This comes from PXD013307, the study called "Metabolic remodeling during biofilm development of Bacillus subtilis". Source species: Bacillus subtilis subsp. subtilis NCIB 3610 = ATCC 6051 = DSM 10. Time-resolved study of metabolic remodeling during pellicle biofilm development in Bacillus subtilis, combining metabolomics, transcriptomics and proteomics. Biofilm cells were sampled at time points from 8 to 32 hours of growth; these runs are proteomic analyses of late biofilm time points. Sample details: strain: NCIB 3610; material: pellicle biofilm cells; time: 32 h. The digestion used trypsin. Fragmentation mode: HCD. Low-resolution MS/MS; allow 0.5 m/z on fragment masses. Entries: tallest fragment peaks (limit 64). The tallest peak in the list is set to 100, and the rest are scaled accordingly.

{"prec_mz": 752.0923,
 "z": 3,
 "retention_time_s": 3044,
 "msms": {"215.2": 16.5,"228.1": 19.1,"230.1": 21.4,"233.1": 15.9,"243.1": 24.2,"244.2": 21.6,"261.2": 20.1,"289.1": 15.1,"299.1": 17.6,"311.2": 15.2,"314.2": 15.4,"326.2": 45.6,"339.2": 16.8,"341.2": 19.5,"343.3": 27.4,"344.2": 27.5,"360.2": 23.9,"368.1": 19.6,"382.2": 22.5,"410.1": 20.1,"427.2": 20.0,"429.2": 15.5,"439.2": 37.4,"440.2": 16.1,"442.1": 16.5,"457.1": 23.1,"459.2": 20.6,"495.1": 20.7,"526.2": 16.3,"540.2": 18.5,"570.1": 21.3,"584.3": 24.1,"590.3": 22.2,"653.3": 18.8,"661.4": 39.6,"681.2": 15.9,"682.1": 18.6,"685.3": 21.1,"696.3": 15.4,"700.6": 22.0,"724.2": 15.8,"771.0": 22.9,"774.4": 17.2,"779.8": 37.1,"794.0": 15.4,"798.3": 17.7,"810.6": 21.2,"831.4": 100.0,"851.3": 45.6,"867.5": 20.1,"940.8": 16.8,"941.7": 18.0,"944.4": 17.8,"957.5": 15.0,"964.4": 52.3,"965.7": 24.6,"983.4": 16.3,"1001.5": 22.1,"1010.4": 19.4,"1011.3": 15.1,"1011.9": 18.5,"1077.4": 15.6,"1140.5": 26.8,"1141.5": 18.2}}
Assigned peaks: 230.1 -> b2; 326.2 -> b3-NH3; 343.3 -> y6 2+ or b3; 584.3 -> y5; 685.3 -> y6; 794.0 -> y14 2+; 798.3 -> y7; 851.3 -> y15 2+; 983.4 -> b9; 1077.4 -> y19 2+
Putative peptide: TKIPNNPAFVFNIITPDKPK
Chance of being right: 0.99
Modifications: none
Monoisotopic mass: 2253.2521 Da
Bond coverage: 8 of 19
Protein: Cytochrome c biogenesis protein ResB (resB, P35161)
Residues: 406-425
Observed mass: 2253.255 Da
Order taken from the database: I3-N5, P7-F9, V10-I13, P16-K20